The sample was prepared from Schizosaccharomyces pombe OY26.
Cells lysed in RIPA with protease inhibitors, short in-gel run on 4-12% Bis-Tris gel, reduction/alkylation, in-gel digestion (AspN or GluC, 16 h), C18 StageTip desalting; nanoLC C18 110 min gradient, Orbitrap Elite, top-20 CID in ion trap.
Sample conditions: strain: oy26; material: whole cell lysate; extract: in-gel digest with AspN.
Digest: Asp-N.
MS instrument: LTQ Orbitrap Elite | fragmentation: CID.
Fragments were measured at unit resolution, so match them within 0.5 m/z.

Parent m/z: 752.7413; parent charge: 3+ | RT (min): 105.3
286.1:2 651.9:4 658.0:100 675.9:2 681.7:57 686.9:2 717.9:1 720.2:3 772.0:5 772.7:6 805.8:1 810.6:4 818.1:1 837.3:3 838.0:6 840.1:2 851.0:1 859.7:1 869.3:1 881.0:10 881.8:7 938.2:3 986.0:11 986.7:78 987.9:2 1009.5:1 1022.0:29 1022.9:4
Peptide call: DVAPLSMGIETAGGVMTPLIKR (good, 90%)
Formula: C98H170N26O30S2
Monoisotopic mass: 2255.2018 Da
Share of listed intensity explained: 62%
Bonds covered: 5 of 21
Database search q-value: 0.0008
Species: Schizosaccharomyces pombe
Observed mass: 2255.202 Da
Peptide ends: one end was not made by the enzyme
Annotated peaks: y15²⁺ (772.0); y16²⁺ (837.3); y17²⁺ (881.0); y19²⁺ (986.0); y19³⁺ (658.0); y20²⁺ (1022.0); y20³⁺ (681.7); b3 (286.1)